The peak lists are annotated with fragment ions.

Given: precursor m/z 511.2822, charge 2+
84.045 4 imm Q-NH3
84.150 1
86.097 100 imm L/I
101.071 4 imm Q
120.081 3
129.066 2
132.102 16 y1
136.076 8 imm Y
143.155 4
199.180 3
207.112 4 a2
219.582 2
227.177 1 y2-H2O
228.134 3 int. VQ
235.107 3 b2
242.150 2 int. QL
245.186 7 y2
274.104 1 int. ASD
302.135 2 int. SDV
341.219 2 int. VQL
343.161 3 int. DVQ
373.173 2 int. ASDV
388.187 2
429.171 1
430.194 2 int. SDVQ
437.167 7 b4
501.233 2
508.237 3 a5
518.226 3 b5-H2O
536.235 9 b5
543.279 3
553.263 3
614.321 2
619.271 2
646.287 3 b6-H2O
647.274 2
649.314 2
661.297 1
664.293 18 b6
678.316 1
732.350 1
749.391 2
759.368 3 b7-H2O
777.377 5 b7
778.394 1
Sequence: YASDVQLIL (95%)
Mods: none
Formula: C47H76N10O15
Theoretical neutral mass: 1020.5492 Da
Mass error: +0.7 ppm
Intensity explained: 84%
Backbone bonds with an ion: 6 of 8
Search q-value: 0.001
Observed mass: 1020.550 Da
Order not fixed by the main ion series: Y1-A2, S3-D4

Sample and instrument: The specimen is from Homo sapiens. Experimental condition: extract: MHC class I immunoprecipitated peptides. The peptides were analyzed without enzymatic digestion. Measured on orbitrap.